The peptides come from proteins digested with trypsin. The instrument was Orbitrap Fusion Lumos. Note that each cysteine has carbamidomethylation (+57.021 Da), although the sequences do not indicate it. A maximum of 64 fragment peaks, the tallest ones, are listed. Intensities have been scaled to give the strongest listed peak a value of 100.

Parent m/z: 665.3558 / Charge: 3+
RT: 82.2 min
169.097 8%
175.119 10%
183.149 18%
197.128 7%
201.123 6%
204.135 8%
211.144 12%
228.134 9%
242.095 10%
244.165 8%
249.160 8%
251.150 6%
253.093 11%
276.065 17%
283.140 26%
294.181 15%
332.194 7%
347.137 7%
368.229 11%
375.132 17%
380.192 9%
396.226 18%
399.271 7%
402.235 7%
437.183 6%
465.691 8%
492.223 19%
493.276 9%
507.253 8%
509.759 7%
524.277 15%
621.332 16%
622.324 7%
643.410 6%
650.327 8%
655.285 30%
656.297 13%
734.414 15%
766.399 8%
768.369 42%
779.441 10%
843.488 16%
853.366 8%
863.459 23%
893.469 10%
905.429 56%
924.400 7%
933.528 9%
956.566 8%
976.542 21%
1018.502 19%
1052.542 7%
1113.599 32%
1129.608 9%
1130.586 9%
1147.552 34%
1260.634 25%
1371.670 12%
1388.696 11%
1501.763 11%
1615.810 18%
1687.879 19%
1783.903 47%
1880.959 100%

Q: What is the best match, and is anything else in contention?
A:
  IPPANLQIELHLYCQGK: 0.99

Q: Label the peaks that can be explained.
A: 1880.959 (y16), 905.429 (y7), 1783.903 (y15), 768.369 (y6), 1147.552 (y9), 655.285 (y5), 283.140 (internal PAN), 1260.634 (y10), 976.542 (b9), 492.223 (y4), 1018.502 (y8), 1615.810 (y13), 183.149 (a2), 396.226 (internal PANL), 621.332 (internal PPANLQ), 734.414 (b7), 524.277 (internal PANLQ), 211.144 (b2), 1371.670 (y11-NH3), 1388.696 (y11), 1501.763 (y12), 380.192 (internal ELH), 228.134 (internal NL), 493.276 (b5), 204.135 (y2), 169.097 (internal PA), 332.194 (y3), 509.759 (y8++), 251.150 (internal LH), 437.183 (internal LYC)

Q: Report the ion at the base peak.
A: At m/z 1880.959 the ion is y16, which denotes the last 16 residues (PPANLQIELHLYCQGK), charge 1+.

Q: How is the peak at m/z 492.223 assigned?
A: The peak at m/z 492.223 comes from y4, that is, the last 4 residues (CQGK), charge 1+.

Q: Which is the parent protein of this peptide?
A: NADP-dependent oxidoreductase domain-containing protein (g.3812, A0A1B6FG55, Cuerna arida), residues 12 to 28.